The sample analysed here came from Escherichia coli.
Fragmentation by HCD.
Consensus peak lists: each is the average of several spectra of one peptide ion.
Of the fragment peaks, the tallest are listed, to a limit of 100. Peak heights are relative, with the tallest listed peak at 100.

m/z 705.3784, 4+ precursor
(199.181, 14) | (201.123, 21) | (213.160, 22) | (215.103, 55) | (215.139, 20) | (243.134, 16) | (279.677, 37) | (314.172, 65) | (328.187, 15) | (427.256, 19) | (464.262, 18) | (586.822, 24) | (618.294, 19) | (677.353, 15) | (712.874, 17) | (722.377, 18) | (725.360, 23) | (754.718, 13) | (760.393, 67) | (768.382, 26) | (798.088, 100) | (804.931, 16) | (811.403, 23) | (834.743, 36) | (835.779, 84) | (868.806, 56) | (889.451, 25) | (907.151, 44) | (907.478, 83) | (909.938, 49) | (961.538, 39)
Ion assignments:
618.294: y5
677.353: y11^2+
712.874: y12^2+
804.931: y14^2+
722.377: y19^3+
760.393: y20^3+
798.088: y21^3+
835.779: y22^3+
868.806: y23^3+
907.151: y24^3+
215.103: b2
314.172: b3
427.256: b4
213.160: int(VL)
215.139: int(IT)
328.187: int(DVL)
907.478: y24^3+ M+1
Candidate: VDVLINGERVDALALITHRDNSQNR (confidence 90%)
Molecular formula: C118H200N40O40 | Theoretical neutral mass: 2817.4846 Da | Cleavages seen: 10 of 24 | Protein match: Elongation factor 4 (lepA, P60785) | Position in protein: 483-507 | Residues the ladder does not order: G7-D11, A12-L13, L15-D20, N21-R25